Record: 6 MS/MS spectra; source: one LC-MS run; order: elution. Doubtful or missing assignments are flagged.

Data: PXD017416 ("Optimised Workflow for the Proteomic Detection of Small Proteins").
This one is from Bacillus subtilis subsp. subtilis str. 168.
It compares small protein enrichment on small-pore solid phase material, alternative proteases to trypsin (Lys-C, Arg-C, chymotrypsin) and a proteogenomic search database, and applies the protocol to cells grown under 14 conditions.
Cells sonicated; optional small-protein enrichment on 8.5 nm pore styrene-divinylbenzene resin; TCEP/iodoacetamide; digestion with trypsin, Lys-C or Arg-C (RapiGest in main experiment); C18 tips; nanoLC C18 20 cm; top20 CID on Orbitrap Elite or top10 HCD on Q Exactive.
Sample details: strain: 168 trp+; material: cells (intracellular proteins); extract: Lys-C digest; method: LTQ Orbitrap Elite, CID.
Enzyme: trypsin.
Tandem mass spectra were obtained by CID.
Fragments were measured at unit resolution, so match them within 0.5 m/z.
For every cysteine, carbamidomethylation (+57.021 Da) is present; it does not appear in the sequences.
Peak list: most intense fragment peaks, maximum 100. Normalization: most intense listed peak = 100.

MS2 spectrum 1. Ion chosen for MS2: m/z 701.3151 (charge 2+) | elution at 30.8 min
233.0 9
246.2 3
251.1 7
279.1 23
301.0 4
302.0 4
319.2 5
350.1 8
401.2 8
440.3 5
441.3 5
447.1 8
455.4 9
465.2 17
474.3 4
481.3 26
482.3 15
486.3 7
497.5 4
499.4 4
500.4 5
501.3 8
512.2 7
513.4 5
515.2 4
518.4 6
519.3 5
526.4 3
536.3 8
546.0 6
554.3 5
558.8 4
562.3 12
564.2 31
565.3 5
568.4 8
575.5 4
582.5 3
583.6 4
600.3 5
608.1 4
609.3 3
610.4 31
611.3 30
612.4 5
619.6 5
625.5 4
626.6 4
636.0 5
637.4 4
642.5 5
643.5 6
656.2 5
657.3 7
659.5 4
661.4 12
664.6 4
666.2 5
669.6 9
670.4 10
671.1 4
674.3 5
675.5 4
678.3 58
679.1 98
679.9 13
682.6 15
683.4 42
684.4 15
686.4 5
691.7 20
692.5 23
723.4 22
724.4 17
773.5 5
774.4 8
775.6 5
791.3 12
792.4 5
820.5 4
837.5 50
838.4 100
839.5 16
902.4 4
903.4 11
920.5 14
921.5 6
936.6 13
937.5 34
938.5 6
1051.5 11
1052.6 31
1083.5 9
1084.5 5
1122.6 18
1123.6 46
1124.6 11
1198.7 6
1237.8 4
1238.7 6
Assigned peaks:
- 319.2: y3
- 482.3: y4
- 611.3: y5
- 724.4: y6
- 838.4: y7
- 937.5: y8
- 1052.6: y9
- 1123.6: y10
- 562.3: y10^2
- 1238.7: y11
- 279.1: b2
- 350.1: b3
- 465.2: b4
- 564.2: b5
- 678.3: b6
- 791.3: b7
- 920.5: b8
- 1083.5: b9
- 1198.7: b10
- 820.5: y7-H2O
- 447.1: b4-H2O
- 661.4: b6-NH3
- 774.4: b7-NH3
- 902.4: b8-H2O
- 903.4: b8-NH3
- 251.1: a2
- 536.3: a5
- 692.5: precursor-H2O^2
- 565.3: b5 13C
- 612.4: y5 13C
- 792.4: b7 13C
- 839.5: y7 13C
- 921.5: b8 13C
- 938.5: y8 13C
- 1084.5: b9 13C
- 1124.6: y10 13C
Top hit: YDADVNLEYN[Deamidated]GK
ID confidence: 99%
Backbone bonds with an ion: 10 of 11

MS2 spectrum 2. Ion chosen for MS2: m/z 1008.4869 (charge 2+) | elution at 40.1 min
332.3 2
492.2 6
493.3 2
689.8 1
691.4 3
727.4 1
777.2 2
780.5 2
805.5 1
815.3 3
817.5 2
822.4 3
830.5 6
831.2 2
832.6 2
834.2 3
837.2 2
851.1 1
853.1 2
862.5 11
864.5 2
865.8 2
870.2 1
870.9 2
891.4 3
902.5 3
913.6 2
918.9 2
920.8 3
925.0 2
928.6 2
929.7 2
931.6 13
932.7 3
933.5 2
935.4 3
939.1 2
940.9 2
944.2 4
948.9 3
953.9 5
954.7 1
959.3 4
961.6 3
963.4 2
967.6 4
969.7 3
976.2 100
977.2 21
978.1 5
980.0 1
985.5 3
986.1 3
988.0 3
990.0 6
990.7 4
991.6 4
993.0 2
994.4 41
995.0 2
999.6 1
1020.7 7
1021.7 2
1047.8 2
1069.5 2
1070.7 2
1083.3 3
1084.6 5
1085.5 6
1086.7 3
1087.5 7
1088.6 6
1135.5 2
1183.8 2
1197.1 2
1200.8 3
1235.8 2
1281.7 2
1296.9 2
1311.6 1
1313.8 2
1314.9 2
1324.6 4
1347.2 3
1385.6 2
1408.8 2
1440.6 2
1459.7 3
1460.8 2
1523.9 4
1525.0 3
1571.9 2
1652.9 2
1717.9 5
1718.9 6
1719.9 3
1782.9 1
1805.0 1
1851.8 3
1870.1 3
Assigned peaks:
- 492.2: y4
- 834.2: y7
- 931.6: y8
- 1087.5: y9
- 1200.8: y10
- 1313.8: y11
- 815.3: b6
- 928.6: b7
- 1084.6: b8
- 1523.9: b12
- 1652.9: b13
- 1069.5: y9-H2O
- 1296.9: y11-NH3
- 1459.7: y12-NH3
- 493.3: y4 13C
- 929.7: b7 13C
- 932.7: y8 13C
- 1314.9: y11 13C
- 1460.8: y12-NH3 13C
- 1525.0: b12 13C
Top hit: YEVM[Oxidation]YIIRPNIDEESK selected as M+1
ID confidence: 25%

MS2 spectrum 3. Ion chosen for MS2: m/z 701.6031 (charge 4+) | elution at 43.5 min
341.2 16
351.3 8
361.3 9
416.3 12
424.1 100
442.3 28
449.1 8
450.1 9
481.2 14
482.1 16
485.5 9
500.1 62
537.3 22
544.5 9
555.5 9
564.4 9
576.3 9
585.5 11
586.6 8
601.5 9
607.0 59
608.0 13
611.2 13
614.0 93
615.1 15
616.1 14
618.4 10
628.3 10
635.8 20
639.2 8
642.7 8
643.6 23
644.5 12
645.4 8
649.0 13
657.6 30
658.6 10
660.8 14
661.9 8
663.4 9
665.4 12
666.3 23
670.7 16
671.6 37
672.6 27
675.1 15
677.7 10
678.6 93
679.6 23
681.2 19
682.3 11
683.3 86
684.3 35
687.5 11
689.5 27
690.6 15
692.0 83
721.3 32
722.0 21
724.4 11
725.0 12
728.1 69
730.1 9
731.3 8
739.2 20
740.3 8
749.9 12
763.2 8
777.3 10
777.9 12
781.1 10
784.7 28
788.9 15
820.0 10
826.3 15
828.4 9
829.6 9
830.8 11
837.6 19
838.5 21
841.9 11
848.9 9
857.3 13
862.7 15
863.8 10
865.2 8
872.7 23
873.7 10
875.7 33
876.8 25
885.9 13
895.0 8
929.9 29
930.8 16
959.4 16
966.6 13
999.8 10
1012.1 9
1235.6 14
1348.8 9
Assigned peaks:
- 614.0: y12^2
- 678.6: y13^2
- 728.1: y14^2
- 784.7: y15^2
- 848.9: y16^2
- 959.4: b9
- 1235.6: b11
- 1348.8: b12
- 724.4: b13^2
- 788.9: b14^2
Top hit: SLEEGQEVSFEIVEGNRGPQASNVVK selected as M+1
ID confidence: 75%
Could also be: SLEEGQEVSFEIVEGNRGPQASN[Deamidated]VVK (5%)

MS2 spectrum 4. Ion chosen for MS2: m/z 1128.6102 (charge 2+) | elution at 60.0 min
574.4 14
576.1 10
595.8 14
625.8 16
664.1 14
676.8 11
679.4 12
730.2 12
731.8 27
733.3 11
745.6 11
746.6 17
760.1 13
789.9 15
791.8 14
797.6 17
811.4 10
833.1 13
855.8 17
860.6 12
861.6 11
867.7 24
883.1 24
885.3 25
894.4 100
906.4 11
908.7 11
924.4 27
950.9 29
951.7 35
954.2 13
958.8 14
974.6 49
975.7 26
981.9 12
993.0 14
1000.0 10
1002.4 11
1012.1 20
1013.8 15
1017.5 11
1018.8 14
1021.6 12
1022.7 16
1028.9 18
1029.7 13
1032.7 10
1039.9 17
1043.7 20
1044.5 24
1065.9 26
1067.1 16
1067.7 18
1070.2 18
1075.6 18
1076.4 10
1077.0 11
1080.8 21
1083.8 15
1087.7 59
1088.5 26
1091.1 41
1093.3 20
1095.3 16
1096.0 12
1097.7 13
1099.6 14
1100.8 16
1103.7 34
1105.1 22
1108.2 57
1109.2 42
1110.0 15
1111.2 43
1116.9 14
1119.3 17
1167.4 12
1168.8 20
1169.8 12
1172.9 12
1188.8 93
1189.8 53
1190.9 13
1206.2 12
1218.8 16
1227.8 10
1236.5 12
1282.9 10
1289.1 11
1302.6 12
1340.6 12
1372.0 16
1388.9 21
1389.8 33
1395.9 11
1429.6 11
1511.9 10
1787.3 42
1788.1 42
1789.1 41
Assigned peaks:
- 745.6: y7
- 860.6: y8
- 974.6: y9
- 1087.7: y10
- 1188.8: y11
- 1388.9: y13
- 1787.3: y17
- 894.4: y17^2
- 867.7: b8
- 1067.7: b10
- 1168.8: b11
- 1395.9: b13
- 1119.3: precursor-H2O^2
- 975.7: y9 13C
- 1088.5: y10 13C
- 1169.8: b11 13C
- 1189.8: y11 13C
- 1788.1: y17 13C
Top hit: LLEIPSDVTVTLNDNNTVAVK selected as M+1
ID confidence: 25%
Could also be: LLEIPSDVTVTLN[Deamidated]DNNTVAVK (5%); LLEIPSDVTVTLNDNN[Deamidated]TVAVK (5%); LLEIPSDVTVTLNDN[Deamidated]NTVAVK (5%)

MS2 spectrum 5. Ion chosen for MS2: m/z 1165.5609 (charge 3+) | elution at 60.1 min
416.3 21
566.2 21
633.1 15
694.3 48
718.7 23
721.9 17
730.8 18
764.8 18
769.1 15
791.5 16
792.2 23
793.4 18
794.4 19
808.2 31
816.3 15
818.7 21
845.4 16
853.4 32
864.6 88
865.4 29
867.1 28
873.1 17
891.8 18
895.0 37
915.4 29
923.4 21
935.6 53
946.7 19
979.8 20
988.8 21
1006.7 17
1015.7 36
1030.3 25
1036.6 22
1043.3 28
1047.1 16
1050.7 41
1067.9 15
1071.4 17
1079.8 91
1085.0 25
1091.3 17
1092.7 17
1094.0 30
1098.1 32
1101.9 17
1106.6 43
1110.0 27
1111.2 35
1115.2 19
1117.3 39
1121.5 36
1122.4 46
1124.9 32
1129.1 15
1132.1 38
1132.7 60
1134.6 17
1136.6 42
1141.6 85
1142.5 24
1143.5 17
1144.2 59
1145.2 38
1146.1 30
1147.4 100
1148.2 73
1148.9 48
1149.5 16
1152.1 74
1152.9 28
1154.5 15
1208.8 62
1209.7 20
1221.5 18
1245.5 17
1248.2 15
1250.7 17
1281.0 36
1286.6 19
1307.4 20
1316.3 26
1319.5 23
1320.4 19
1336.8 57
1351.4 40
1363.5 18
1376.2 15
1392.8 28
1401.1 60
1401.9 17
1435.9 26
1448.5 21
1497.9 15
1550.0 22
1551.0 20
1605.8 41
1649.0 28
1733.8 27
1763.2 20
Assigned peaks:
- 566.2: y4
- 694.3: y5
- 864.6: y7
- 935.6: y8
- 1006.7: y9
- 1121.5: y10
- 1208.8: y11
- 1336.8: y12
- 1435.9: y13
- 718.7: y13^2
- 1550.0: y14
- 1649.0: y15
- 1129.1: y20^2
- 721.9: b12^2
- 1605.8: b13
- 1733.8: b14
- 1144.2: b19^2
- 1245.5: b21^2
- 1281.0: b22^2
- 1316.3: b23^2
- 1401.1: b25^2
- 1071.4: b18-H2O^2
- 1307.4: b23-H2O^2
- 791.5: a7
- 1209.7: y11 13C
- 1551.0: y14 13C
Top hit: LAYEINDFR[Deamidated]DGFYQIVNVQSDAAAVQEFDR
ID confidence: 85%
Could also be: LAYEINDFRDGFYQIVNVQSDAAAVQEFDR selected as M+1 (5%); LAYEIN[Deamidated]DFRDGFYQIVNVQSDAAAVQEFDR (5%)
Backbone bonds with an ion: 15 of 29

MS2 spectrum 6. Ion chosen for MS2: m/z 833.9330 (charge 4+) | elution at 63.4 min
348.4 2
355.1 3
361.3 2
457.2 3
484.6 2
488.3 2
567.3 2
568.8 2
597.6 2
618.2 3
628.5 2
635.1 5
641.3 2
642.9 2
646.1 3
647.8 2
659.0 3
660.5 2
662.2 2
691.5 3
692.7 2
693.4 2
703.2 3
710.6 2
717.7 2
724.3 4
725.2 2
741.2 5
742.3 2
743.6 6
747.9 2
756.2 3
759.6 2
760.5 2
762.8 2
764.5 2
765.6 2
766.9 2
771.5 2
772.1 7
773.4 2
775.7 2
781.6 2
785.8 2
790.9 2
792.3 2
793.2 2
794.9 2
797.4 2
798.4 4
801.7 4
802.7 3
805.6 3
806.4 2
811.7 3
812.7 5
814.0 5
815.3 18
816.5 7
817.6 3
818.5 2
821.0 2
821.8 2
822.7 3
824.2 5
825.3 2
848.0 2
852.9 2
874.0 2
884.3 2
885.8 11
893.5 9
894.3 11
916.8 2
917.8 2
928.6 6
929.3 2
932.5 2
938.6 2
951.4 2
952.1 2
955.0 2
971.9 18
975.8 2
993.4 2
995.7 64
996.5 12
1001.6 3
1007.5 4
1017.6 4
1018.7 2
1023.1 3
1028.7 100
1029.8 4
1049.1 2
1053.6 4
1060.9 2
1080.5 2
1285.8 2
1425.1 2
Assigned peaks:
- 893.5: y17^2
- 885.8: y25^3
- 971.9: y27^3
- 995.7: y28^3
- 815.3: b15-H2O^2 or b15-NH3^2
Top hit: TFVAEELNLSVKDVTGFVLGGHGDDM[Oxidation]VPLVR selected as M+2
ID confidence: 70%
Could also be: TFVAEELN[Deamidated]LSVKDVTGFVLGGHGDDM[Oxidation]VPLVR selected as M+1 (25%)